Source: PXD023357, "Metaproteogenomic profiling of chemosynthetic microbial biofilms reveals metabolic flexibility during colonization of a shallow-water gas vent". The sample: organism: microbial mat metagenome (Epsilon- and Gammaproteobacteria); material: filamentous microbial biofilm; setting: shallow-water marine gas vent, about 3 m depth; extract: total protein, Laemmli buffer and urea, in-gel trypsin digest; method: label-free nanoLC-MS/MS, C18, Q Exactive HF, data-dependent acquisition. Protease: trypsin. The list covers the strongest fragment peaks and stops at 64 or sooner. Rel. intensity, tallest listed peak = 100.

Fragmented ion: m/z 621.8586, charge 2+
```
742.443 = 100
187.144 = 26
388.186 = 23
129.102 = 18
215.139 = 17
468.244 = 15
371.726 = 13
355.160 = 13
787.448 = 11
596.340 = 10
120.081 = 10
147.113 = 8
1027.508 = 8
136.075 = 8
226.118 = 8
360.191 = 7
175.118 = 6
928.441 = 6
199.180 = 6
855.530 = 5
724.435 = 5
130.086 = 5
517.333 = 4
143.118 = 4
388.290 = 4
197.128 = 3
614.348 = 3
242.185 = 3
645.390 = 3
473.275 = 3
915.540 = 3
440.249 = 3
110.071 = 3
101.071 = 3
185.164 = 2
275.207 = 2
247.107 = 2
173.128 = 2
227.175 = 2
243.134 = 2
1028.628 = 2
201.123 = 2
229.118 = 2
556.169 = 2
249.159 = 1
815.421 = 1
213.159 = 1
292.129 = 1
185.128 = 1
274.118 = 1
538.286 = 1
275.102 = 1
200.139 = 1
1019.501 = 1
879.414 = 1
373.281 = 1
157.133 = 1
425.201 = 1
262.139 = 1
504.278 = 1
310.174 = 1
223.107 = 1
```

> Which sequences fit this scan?
#1 [Gln->pyro-Glu]-QYLIPQELKK	confident, 99%

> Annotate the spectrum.
101.071 [imm. Q] | 129.102 [y1-H2O] | 130.086 [y1-NH3] | 136.075 [imm. Y] | 147.113 [y1] | 199.180 [internal-LI-CO] | 215.139 [internal-EL-CO] | 226.118 [internal-PQ] | 227.175 [internal-LI] | 242.185 [internal-LK] | 243.134 [internal-EL] | 247.107 [a2] | 275.102 [b2] | 275.207 [y2] | 355.160 [internal-PQE] | 360.191 [a3] | 371.726 [y6++] | 388.186 [b3] | 388.290 [y3] | 468.244 [internal-IPQE] | 517.333 [y4] | 596.340 [internal-PQELK] | 645.390 [y5] | 724.435 [y6-H2O] | 742.443 [y6] | 855.530 [y7]

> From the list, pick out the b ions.
b2 and b3.